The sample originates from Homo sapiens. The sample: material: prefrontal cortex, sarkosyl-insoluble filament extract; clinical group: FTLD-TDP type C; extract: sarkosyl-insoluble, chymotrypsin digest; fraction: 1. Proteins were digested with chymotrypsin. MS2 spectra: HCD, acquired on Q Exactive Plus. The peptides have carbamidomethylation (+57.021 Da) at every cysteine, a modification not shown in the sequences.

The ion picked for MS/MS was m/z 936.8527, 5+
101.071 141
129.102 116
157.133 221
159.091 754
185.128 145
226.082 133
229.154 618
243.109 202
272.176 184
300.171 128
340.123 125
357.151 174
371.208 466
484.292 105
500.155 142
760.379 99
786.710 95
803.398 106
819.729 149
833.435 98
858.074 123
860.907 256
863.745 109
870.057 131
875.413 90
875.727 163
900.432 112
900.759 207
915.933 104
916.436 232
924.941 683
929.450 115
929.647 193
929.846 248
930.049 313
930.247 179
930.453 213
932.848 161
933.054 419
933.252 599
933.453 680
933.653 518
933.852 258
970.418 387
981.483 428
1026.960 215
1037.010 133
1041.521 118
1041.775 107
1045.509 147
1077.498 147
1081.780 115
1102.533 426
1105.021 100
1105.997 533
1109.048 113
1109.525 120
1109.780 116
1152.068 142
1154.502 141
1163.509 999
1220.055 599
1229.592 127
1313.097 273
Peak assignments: 101.071 = a1; 226.082 = b2-NH3; 229.154 = y2; 243.109 = b2; 340.123 = b3-NH3; 357.151 = b3; 500.155 = b4-NH3; 803.398 = y14²⁺; 833.435 = y8; 860.907 = y15²⁺; 863.745 = b22³⁺; 915.933 = y16-H2O²⁺; 916.436 = y16-H2O²⁺ 13C; 924.941 = y16²⁺; 932.848 = prec-H2O⁵⁺; 933.054 = prec-NH3⁵⁺; 933.252 = prec-NH3⁵⁺ 13C; 933.453 = prec-NH3⁵⁺ 13C2; 933.653 = prec-NH3⁵⁺ 13C3; 981.483 = y17²⁺; 1045.509 = y18²⁺; 1102.533 = y19²⁺; 1152.068 = y20²⁺; 1229.592 = b21-NH3²⁺
Plausible peptides:
1. QNNCGETEQDTEKMKKILEVVNQIQDEERMVQSQKSSSPL picked at isotope +2 [80%]
2. QNNCGETEQ(+0.98)DTEKMKKILEVVNQIQDEERMVQSQKSSSPL picked at isotope +1 [5%]
Either deamidation, or the instrument picked a heavier isotope.
Organism: Homo sapiens | Precursor neutral mass: 4679.227 Da (M+2 peak)